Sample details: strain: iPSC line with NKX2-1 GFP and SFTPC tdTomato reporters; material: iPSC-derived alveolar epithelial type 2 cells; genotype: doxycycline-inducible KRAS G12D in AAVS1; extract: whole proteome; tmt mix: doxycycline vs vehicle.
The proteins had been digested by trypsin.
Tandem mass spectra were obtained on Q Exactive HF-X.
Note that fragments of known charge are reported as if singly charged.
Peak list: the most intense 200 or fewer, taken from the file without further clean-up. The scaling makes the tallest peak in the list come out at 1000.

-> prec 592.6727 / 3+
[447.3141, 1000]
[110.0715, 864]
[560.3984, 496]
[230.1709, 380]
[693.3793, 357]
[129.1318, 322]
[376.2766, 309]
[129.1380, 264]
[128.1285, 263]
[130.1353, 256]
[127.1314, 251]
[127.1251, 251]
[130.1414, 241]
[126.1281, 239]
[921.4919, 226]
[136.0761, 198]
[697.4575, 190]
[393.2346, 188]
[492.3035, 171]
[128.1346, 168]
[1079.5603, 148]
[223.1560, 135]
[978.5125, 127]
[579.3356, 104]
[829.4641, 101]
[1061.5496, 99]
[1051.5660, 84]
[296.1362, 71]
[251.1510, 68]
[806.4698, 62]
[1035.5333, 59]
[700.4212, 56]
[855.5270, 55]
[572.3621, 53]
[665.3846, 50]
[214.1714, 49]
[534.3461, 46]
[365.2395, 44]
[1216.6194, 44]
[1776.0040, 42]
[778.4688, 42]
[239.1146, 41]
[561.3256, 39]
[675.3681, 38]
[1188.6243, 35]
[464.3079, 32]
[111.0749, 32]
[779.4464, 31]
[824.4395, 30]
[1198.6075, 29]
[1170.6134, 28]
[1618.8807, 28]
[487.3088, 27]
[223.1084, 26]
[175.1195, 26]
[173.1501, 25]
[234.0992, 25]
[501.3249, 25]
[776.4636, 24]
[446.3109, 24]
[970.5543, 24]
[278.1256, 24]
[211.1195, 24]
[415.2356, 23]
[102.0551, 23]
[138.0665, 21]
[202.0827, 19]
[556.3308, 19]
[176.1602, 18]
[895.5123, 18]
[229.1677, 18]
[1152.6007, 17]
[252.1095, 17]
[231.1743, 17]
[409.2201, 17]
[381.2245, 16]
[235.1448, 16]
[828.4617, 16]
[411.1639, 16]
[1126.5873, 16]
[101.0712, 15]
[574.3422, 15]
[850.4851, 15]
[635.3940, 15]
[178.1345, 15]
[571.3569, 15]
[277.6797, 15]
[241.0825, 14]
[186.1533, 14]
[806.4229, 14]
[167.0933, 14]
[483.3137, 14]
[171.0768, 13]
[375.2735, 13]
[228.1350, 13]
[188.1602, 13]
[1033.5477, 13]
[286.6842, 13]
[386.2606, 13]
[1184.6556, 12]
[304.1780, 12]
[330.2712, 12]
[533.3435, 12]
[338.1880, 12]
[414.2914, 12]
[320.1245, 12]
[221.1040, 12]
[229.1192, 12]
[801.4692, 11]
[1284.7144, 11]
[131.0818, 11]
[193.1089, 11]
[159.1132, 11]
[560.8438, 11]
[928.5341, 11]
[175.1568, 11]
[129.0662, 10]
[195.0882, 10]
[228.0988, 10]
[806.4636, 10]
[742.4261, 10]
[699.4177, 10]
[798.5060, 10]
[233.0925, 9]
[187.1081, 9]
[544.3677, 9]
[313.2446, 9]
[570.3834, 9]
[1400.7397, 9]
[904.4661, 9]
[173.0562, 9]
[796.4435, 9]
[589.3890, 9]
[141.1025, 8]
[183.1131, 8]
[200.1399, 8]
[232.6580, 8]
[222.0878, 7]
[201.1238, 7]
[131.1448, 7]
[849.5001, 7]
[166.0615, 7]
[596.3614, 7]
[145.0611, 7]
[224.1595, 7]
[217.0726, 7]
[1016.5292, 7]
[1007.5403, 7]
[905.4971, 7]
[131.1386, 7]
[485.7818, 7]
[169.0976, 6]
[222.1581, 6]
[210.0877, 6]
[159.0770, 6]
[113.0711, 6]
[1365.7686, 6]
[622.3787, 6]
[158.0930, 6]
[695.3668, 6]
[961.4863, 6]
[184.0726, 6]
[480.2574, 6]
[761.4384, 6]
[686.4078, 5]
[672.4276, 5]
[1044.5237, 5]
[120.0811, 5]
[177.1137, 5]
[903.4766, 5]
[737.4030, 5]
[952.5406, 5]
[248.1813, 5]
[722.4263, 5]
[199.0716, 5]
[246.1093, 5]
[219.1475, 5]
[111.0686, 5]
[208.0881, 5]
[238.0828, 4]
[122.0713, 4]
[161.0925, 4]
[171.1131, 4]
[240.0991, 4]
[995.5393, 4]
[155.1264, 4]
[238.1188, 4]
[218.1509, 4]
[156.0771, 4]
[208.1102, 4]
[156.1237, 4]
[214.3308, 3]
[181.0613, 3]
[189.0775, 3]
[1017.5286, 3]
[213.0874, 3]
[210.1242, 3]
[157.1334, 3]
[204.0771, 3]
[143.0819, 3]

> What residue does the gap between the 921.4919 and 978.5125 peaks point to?
Observed 57.0206, residue mass 57.0215, matched to glycine (G).

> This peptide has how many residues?
It has 12 residues.

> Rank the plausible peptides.
* (tmt)-YVSNIDGTHIAK(tmt) [99%]

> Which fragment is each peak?
* 110.0715 = immonium H
* 111.0749 = immonium H isotope
* 126.1281 = tag reporter
* 127.1251 = tag reporter
* 127.1314 = tag reporter
* 128.1285 = tag reporter
* 128.1346 = tag reporter
* 129.1318 = tag reporter
* 129.1380 = tag reporter
* 130.1353 = tag reporter
* 130.1414 = tag reporter
* 131.0818 = int. GT-CO
* 131.1386 = tag reporter
* 131.1448 = tag reporter
* 136.0761 = immonium Y
* 145.0611 = int. DG-CO
* 159.0770 = int. GT
* 159.1132 = int. VS-CO
* 169.0976 = int. VS-H2O
* 173.0562 = int. DG
* 184.0726 = int. SN-H2O
* 187.1081 = int. VS
* 200.1399 = int. NI-CO
* 201.1238 = int. ID-CO
* 202.0827 = int. SN
* 211.1195 = int. TH-CO
* 221.1040 = int. TH-H2O
* 223.1560 = int. HI-CO
* 224.1595 = int. HI-CO isotope
* 228.1350 = int. NI
* 229.1192 = int. ID
* 230.1709 = tag ion
* 231.1743 = tag ion isotope
* 239.1146 = int. TH
* 251.1510 = int. HI
* 278.1256 = int. GTH-H2O
* 296.1362 = int. GTH
* 365.2395 = a1
* 376.2766 = y1
* 393.2346 = b1
* 409.2201 = int. GTHI
* 411.1639 = int. DGTH
* 447.3141 = y2
* 464.3079 = a2
* 485.7818 = y7++
* 492.3035 = b2
* 560.3984 = y3
* 561.3256 = b3-H2O
* 579.3356 = b3
* 665.3846 = a4
* 675.3681 = b4-H2O
* 693.3793 = b4
* 697.4575 = y4
* 778.4688 = a5
* 798.5060 = y5
* 806.4698 = b5
* 855.5270 = y6
* 903.4766 = b6-H2O
* 904.4661 = b6-NH3
* 921.4919 = b6
* 952.5406 = y7-H2O
* 961.4863 = b7-NH3
* 970.5543 = y7
* 978.5125 = b7
* 1051.5660 = a8
* 1061.5496 = b8-H2O
* 1079.5603 = b8
* 1188.6243 = a9
* 1198.6075 = b9-H2O
* 1216.6194 = b9
* 1284.7144 = y10
* 1365.7686 = y11-H2O
* 1400.7397 = b11
* 1776.0040 = precursor

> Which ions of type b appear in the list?
b1, b2, b3, b4, b5, b6, b7, b8, b9 and b11.

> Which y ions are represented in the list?
y1, y2, y3, y4, y5, y6, y7 and y10.